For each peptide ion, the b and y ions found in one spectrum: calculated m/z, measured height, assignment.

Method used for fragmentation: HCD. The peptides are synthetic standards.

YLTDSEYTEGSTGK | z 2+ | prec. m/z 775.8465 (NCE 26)
[204.1343, 2] y(2)
[277.1547, 43] b(2)
[305.1819, 4] y(3)
[378.2024, 10] b(3)
[392.2140, 3] y(4)
[449.2354, 10] y(5)
[493.2293, 8] b(4)
[578.2780, 8] y(6)
[580.2613, 2] b(5)
[637.7728, 13] y(12)++
[679.3257, 21] y(7)
[694.3148, 5] y(13)++
[709.3039, 3] b(6)
[842.3890, 28] y(8)
[872.3672, 2] b(7)
[971.4316, 14] y(9)
[1058.4636, 25] y(10)
[1173.4906, 30] y(11)
[1274.5383, 100] y(12)
[1387.6223, 4] y(13)

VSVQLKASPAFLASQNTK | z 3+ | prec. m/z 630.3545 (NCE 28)
[147.1128, 2] y(1)
[187.1077, 9] b(2)
[248.1605, 4] y(2)
[362.2034, 8] y(3)
[381.2112, 6] y(7)++
[414.2347, 4] b(4)
[454.7455, 4] y(8)++
[455.7715, 2] b(9)++
[490.2620, 8] y(4)
[490.2640, 8] y(9)++
[491.2900, 9] b(10)++
[527.3188, 7] b(5)
[538.7904, 7] y(10)++
[564.8242, 11] b(11)++
[577.2940, 62] y(5)
[621.3663, 3] b(12)++
[648.3311, 100] y(6)
[655.4138, 1] b(6)
[681.8724, 2] y(13)++
[726.4509, 2] b(7)
[738.4145, 7] y(14)++
[761.4152, 39] y(7)
[802.4437, 6] y(15)++
[813.4828, 14] b(8)
[851.9780, 11] y(16)++
[895.4940, 13] y(17)++
[908.4836, 19] y(8)
[979.5208, 6] y(9)
[981.5728, 34] b(10)
[1076.5735, 5] y(10)
[1128.6411, 29] b(11)
[1163.6055, 2] y(11)
[1234.6426, 2] y(12)

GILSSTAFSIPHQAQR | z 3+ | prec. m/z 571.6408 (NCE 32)
[171.1128, 29] b(2)
[175.1190, 12] y(1)
[284.1969, 14] b(3)
[303.1775, 3] y(2)
[320.1697, 5] y(5)++
[368.6961, 22] y(6)++
[371.2289, 4] b(4)
[374.2146, 7] y(3)
[425.2381, 3] y(7)++
[468.7541, 4] y(8)++
[502.2732, 9] y(4)
[542.2883, 13] y(9)++
[577.8069, 11] y(10)++
[606.3246, 1] b(12)++
[628.3307, 12] y(11)++
[639.3322, 7] y(5)
[671.8467, 14] y(12)++
[715.3628, 24] y(13)++
[736.3849, 100] y(6)
[771.9048, 11] y(14)++
[849.4689, 12] y(7)
[936.5010, 17] y(8)
[1083.5695, 9] y(9)
[1154.6066, 4] y(10)

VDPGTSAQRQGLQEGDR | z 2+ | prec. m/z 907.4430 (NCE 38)
[175.1190, 34] y(1)
[347.1674, 12] y(3)
[476.2100, 4] y(4)
[629.3184, 3] y(11)++
[717.3526, 4] y(6)
[774.3741, 9] y(7)
[800.3953, 100] y(15)++
[902.4326, 5] y(8)

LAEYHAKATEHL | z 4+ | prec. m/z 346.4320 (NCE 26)
[132.1019, 10] y(1)
[185.1284, 5] b(2)
[269.1608, 32] y(2)
[349.6952, 3] y(6)++
[357.1857, 6] y(9)+++
[385.2138, 8] y(7)++
[398.2034, 7] y(3)
[423.8789, 38] y(11)+++
[453.7432, 56] y(8)++
[499.2511, 11] y(4)
[535.2749, 100] y(9)++
[570.2882, 28] y(5)
[599.7962, 48] y(10)++
[698.3832, 15] y(6)
[769.4203, 35] y(7)

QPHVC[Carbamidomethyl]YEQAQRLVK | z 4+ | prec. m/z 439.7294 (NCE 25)
[147.1128, 51] y(1)
[226.1186, 1] b(2)
[231.6266, 3] b(4)++
[246.1812, 9] y(2)
[258.1868, 2] y(4)++
[281.5117, 2] y(7)+++
[311.6419, 1] b(5)++
[322.2161, 5] y(5)++
[357.7347, 37] y(6)++
[359.2653, 2] y(3)
[363.1775, 7] b(3)
[378.8804, 6] y(9)+++
[421.7640, 93] y(7)++
[432.2239, 10] y(10)+++
[457.6949, 4] b(7)++
[462.2459, 26] b(4)
[465.2467, 23] y(11)+++
[466.5508, 1] b(11)+++
[486.2853, 79] y(8)++
[510.9330, 24] y(12)+++
[515.3664, 7] y(4)
[537.2683, 10] b(13)+++
[543.2839, 37] y(13)+++
[567.8170, 100] y(9)++
[622.2766, 1] b(5)
[643.4250, 12] y(5)
[647.8323, 62] y(10)++
[697.3665, 18] y(11)++
[714.4621, 13] y(6)
[755.8646, 1] b(12)++
[765.8959, 7] y(12)++
[842.5207, 5] y(7)
[914.3825, 2] b(7)
[971.5632, 2] y(8)

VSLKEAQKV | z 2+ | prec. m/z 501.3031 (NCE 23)
[118.0863, 22] y(1)
[187.1077, 21] b(2)
[246.1812, 19] y(2)
[300.1918, 2] b(3)
[374.2398, 3] y(3)
[408.2529, 24] y(7)++
[428.2867, 3] b(4)
[442.7636, 38] b(8)++
[445.2769, 8] y(4)
[451.7689, 100] y(8)++
[557.3293, 7] b(5)
[574.3195, 15] y(5)
[628.3665, 9] b(6)
[702.4145, 20] y(6)
[756.4250, 50] b(7)
[815.4985, 17] y(7)
[884.5200, 3] b(8)
[902.5306, 12] y(8)

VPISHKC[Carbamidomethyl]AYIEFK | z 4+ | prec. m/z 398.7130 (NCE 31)
[147.1128, 53] y(1)
[197.1284, 7] b(2)
[268.6576, 4] y(4)++
[294.1812, 60] y(2)
[399.2025, 100] y(9)+++
[423.2238, 22] y(3)
[498.2588, 14] y(12)+++
[528.7684, 2] b(9)++
[529.7706, 8] y(8)++
[536.3079, 23] y(4)
[598.3000, 14] y(9)++
[641.8161, 31] y(10)++
[698.3581, 16] y(11)++
[699.3712, 17] y(5)
[770.4083, 10] y(6)
[930.4390, 15] y(7)
[1058.5339, 11] y(8)